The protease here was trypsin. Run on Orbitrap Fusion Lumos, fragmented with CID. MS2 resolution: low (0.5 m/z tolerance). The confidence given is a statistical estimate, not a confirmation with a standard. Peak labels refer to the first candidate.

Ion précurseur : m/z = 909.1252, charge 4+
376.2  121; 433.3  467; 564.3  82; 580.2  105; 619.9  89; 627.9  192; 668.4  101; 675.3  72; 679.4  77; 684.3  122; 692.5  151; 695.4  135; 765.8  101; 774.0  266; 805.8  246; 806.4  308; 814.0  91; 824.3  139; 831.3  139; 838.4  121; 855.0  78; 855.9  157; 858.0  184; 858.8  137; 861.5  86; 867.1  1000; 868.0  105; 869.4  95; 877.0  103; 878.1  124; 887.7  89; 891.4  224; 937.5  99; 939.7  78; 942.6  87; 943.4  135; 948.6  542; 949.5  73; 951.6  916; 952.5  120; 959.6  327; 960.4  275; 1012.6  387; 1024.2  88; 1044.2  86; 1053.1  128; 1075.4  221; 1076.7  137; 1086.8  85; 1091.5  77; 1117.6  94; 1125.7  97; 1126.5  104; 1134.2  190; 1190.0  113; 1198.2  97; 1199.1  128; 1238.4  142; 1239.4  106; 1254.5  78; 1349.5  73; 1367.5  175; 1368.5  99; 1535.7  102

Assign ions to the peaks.
376.2 (y1 +K(tmt)), 433.3 (y2 +G), 580.2 (y3 +M(ox)), 695.4 (y4 +D), 824.3 (y5 +E), 1254.5 (y9), 627.9 (y9(2+)), 692.5 (y10(2+) +E), 774.0 (y11(2+) +Y), 838.4 (y12(2+) +E), 867.1 (y13(2+) +G), 948.6 (y14(2+) +Y), 1012.6 (y15(2+) +Q), 1134.2 (y17(2+) +NE), 668.4 (b4), 831.3 (b5 +Y), 1075.4 (b7 +ED), 1238.4 (b8 +Y), 1367.5 (b9 +E), 951.6 (b13(2+)), 806.4 (y5-H2O), 858.0 (y13-H2O(2+)), 1349.5 (b9-H2O), 1239.4 (b8 M+1), 1368.5 (b9 M+1)

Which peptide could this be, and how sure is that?
(tmt)-SYGMYEDYENEQYGEYEGDEEEDM(ox)GK(tmt) - 99%